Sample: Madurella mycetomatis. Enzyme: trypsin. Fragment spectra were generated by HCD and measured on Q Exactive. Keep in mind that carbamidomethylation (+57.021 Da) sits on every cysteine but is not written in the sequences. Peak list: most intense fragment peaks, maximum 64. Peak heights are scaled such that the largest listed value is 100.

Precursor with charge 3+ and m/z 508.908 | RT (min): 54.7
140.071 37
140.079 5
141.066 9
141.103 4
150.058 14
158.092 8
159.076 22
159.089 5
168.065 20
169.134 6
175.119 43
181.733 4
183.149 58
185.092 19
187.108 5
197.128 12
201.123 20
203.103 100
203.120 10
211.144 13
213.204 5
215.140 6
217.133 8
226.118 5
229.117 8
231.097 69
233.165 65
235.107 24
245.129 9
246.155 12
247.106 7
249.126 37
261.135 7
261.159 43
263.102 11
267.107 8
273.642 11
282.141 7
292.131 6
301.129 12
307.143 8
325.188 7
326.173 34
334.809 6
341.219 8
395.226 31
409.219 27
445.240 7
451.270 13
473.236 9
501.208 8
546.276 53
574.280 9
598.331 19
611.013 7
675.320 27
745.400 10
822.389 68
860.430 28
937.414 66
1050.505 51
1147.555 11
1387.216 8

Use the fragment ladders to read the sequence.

The 3+ precursor at m/z 508.908 corresponds to a neutral mass of 1523.702 Da.

y series, C-terminal residue first, counted from water plus a proton (19.018):
y1 175.119: +156.101 = R
y2 246.155: +71.036 = A
y3 409.219: +163.064 = Y
y4 546.276: +137.057 = H
y5 675.320: +129.044 = E
y6 822.389: +147.069 = F
y7 937.414: +115.025 = D
y8 1050.505: +113.091 = L/I
y9 1147.555: +97.050 = P
Taking the last y ion from MH+ leaves 377.15 = residues left unassigned

Sequence with mass gaps: <377.15>PLDFEHYAR. Read L as L or I.

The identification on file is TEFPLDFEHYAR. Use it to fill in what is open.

377.15 = TEF (calculated 377.159)
Its calculated mass is 1523.704 Da, and the precursor gives 1523.702.

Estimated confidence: 99%
Interpreted peaks: 175.119 is y1+ | 246.155 is y2+ | 409.219 is y3+ | 546.276 is y4+ | 273.642 is y4++ | 675.320 is y5+ | 822.389 is y6+ | 937.414 is y7+ | 1050.505 is y8+ | 1147.555 is y9+ | 574.280 is y9++ | 231.097 is b2+ | 158.092 is y1-NH3+ | 203.103 is a2+ | 183.149 is PL-CO internal | 201.123 is LD-CO internal | 211.144 is PL internal | 217.133 is FP-CO internal | 229.117 is LD internal | 235.107 is YA internal | 245.129 is FP internal | 263.102 is DF internal | 267.107 is EH internal | 301.129 is HY internal | 326.173 is PLD internal | 473.236 is FPLD internal | 501.208 is EHYA internal